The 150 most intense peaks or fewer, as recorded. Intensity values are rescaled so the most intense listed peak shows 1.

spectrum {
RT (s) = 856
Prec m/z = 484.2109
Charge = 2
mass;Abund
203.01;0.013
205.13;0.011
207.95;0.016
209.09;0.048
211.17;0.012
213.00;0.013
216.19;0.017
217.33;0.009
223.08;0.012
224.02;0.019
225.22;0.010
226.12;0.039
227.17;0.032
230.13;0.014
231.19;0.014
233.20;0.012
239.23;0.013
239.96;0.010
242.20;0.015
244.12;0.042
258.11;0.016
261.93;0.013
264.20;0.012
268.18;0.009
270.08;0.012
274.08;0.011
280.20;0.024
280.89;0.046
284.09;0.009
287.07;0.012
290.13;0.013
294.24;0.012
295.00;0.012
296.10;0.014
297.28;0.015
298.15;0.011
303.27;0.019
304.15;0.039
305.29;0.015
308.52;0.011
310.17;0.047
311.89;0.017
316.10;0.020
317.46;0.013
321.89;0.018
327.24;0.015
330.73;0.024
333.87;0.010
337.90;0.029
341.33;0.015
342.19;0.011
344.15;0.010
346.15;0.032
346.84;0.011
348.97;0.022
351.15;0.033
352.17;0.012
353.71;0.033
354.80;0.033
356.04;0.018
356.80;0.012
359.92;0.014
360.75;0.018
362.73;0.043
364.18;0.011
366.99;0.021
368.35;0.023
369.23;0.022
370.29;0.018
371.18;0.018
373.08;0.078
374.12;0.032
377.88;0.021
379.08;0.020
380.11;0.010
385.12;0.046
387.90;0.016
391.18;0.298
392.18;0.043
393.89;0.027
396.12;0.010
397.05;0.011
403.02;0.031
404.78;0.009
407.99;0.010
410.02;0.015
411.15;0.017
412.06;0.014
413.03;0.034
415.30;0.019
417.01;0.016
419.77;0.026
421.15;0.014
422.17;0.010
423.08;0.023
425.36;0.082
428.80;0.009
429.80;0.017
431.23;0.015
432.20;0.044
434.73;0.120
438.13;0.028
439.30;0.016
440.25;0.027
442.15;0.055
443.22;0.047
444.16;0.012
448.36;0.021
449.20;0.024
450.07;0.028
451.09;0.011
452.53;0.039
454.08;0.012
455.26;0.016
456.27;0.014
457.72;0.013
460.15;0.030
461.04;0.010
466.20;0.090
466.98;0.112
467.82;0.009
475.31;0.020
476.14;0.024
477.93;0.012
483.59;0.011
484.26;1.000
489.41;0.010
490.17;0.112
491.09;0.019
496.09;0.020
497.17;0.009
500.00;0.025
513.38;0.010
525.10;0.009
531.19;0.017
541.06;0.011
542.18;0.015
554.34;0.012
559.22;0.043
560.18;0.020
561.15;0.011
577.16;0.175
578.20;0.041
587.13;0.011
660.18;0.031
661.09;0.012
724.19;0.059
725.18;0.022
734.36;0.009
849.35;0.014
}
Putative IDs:
  ENM[Oxidation]SVSER | 99%
Mods: oxidation on M3 | Precursor error: -0.4 ppm | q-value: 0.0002 | Protein match: Probable ABC transporter permease protein YqgH (yqgH, P46339) | Precursor neutral mass: 966.407 Da | Residues whose order the peaks leave open: M3-S4, V5-S6, E7-R8
Marked peaks: b2-H2O+ = 226.12; b2+ = 244.12; y2+ = 304.15; y6++ = 362.73; y3+ or b3+ = 391.18; y7++ = 419.77; b4-H2O+ = 460.15; b4-H2O+ 13C = 461.04; y4+ = 490.17; y4+ 13C = 491.09; y5+ or b5+ = 577.16; y6+ = 724.19; y6+ 13C = 725.18

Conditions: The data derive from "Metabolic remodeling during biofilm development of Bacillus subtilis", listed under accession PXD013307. The sample derives from Bacillus subtilis subsp. subtilis NCIB 3610 = ATCC 6051 = DSM 10. The digestion used trypsin. The fragmentation method was HCD. MS2 resolution: low (0.5 m/z tolerance).